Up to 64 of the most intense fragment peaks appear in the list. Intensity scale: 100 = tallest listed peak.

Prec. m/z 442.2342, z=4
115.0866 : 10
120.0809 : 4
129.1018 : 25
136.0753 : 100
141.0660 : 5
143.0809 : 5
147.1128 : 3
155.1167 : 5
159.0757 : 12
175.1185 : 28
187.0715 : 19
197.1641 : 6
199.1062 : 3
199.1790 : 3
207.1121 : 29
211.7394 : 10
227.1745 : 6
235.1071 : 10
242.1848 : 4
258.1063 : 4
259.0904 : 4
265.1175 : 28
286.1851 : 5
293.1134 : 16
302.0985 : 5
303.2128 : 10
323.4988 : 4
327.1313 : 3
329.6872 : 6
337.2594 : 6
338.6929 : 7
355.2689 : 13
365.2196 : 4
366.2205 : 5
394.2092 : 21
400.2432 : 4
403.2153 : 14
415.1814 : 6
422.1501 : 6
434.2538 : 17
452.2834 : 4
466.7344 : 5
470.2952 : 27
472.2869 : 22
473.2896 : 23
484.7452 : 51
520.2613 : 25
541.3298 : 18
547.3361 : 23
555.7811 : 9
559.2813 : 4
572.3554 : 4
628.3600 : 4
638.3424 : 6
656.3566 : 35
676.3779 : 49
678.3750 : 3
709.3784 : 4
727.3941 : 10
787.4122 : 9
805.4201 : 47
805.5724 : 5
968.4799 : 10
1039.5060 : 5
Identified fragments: 115.0866 AA-CO internal; 136.0753 imm Y; 143.0809 AA internal; 159.0757 DA-CO internal; 175.1185 y1; 187.0715 DA internal; 199.1790 LL-CO internal; 207.1121 AY-CO internal; 227.1745 LL internal; 235.1071 AY internal; 242.1848 b2; 258.1063 ADA internal; 259.0904 EE internal; 265.1175 YE-CO internal; 286.1851 y2-NH3; 293.1134 YE internal; 302.0985 DAD internal; 303.2128 y2; 323.4988 y7^3; 329.6872 y5-H2O^2; 337.2594 b3-H2O; 338.6929 y5^2; 355.2689 b3; 394.2092 y6-H2O^2; 403.2153 y6^2; 415.1814 LDAD internal; 422.1501 YEE internal; 434.2538 y3; 452.2834 b4-H2O; 470.2952 b4; 484.7452 y7^2; 520.2613 y8^2; 541.3298 b5; 547.3361 y4; 555.7811 y9^2; 628.3600 a6; 638.3424 b6-H2O; 656.3566 b6; 676.3779 y5; 709.3784 b7-H2O; 727.3941 b7; 787.4122 y6-H2O; 805.4201 y6; 968.4799 y7
Interpretation: KLLDADAAYEELMKR, 99%
Mods: none; Share of listed intensity explained: 83%; Bonds covered: 13 of 14; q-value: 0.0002; Organism: Mus musculus; Order not fixed by the main ion series: K1-L2

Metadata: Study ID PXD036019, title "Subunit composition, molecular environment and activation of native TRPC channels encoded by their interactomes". The study covers Mus musculus and Rattus norvegicus. Sample details: material: brain plasma membrane-enriched fraction; genotype: TRPC1 knockout; treatment: affinity purification with anti-TRPC1 antibodies (1A+1B); extract: solubilised in ComplexioLyte CL-91. The peptides result from digestion with trypsin.